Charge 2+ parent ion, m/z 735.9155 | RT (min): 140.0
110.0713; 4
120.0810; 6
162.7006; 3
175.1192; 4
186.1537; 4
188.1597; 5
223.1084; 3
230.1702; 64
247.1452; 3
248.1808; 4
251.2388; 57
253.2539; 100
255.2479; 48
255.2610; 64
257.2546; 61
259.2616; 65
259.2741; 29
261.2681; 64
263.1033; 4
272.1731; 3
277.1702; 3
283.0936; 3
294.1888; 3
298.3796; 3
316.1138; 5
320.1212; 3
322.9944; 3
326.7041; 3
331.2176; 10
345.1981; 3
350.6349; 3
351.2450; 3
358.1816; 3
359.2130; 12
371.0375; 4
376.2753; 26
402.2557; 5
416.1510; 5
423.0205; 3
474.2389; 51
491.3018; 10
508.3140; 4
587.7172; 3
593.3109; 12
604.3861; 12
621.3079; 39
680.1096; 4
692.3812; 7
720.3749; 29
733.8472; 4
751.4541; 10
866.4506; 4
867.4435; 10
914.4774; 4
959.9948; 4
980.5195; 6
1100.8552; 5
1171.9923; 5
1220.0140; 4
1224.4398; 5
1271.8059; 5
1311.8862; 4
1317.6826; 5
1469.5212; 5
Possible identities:
#1 [TMT6plex]-EDFVFIDK[TMT6plex] (very strong, 99%)
Modifications: a TMT 6/10/11-plex tag on the N-terminus and a TMT 6/10/11-plex tag on K8
Molecular formula: C64[13C]8H109N11[15N]2O19
Error: -0.5 ppm
Explained intensity: 32%
Bonds covered: 7 of 7
Precursor neutral mass: 1469.816 Da
Order not fixed by the main ion series: none
Fragment matches: y1 (376.2753); y2 (491.3018); y3 (604.3861); y4 (751.4541); b1 (359.2130); b2 (474.2389); b3 (621.3079); b4 (720.3749); b5 (867.4435); b6 (980.5195); a1 (331.2176); a3 (593.3109); a4 (692.3812); immonium F (120.0810); whole tag (230.1702)

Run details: The sample analysed here came from Mytilus galloprovincialis. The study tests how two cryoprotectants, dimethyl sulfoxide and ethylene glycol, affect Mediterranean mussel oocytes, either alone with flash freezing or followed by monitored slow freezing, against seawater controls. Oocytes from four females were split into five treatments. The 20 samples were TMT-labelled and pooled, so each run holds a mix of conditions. Recorded for this sample: material: oocytes; multiplexed conditions: seawater control, DMSO 1.5 M, ethylene glycol 1.5 M, each cryoprotectant with flash freezing or monitored slow freezing; fraction: 3. The proteins had been digested by trypsin. Source instrument: LTQ Orbitrap Elite.